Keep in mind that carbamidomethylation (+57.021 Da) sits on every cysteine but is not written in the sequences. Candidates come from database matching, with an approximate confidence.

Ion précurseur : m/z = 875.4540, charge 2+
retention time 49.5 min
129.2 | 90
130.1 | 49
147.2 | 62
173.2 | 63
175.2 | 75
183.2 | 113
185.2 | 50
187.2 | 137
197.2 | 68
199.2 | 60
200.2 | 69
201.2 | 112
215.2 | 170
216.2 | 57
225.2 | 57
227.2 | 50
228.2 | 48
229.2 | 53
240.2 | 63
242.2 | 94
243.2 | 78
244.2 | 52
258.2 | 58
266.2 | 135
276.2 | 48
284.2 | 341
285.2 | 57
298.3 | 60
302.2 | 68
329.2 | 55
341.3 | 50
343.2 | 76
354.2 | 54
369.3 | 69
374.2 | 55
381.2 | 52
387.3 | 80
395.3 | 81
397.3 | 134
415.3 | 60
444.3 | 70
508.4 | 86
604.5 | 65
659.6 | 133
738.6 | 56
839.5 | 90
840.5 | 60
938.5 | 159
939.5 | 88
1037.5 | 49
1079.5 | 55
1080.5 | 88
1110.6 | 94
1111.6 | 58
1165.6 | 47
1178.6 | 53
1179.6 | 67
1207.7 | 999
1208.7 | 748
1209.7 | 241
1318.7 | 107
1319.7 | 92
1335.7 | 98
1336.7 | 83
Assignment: VTTIQPGDVTTEIGYR, 99%
Elemental formula: C76H124N20O27
Precursor error: -0.6 ppm
Marked peaks: 173.2 -> a(2), 175.2 -> y(1), 183.2 -> b(2)-H2O, 201.2 -> b(2), 284.2 -> b(3)-H2O, 302.2 -> b(3), 387.3 -> a(4), 395.3 -> y(3), 397.3 -> b(4)-H2O, 415.3 -> b(4), 508.4 -> y(4), 604.5 -> y(11)++, 659.6 -> y(12)-H2O++, 738.6 -> y(6), 839.5 -> y(7), 840.5 -> y(7) isotope, 938.5 -> y(8), 939.5 -> y(8) isotope, 1110.6 -> y(10), 1111.6 -> y(10) isotope, 1207.7 -> y(11), 1208.7 -> y(11) isotope, 1318.7 -> y(12)-NH3, 1319.7 -> y(12)-NH3 isotope, 1335.7 -> y(12), 1336.7 -> y(12) isotope

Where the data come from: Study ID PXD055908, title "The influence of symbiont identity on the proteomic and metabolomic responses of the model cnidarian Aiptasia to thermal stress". The material is from Exaiptasia diaphana. Recorded for this sample: material: host tissue fraction (symbionts removed). The sample was digested using trypsin. Instrument = Orbitrap Fusion Lumos; fragmentation = HCD. Expect fragment mass errors of up to 0.5 m/z.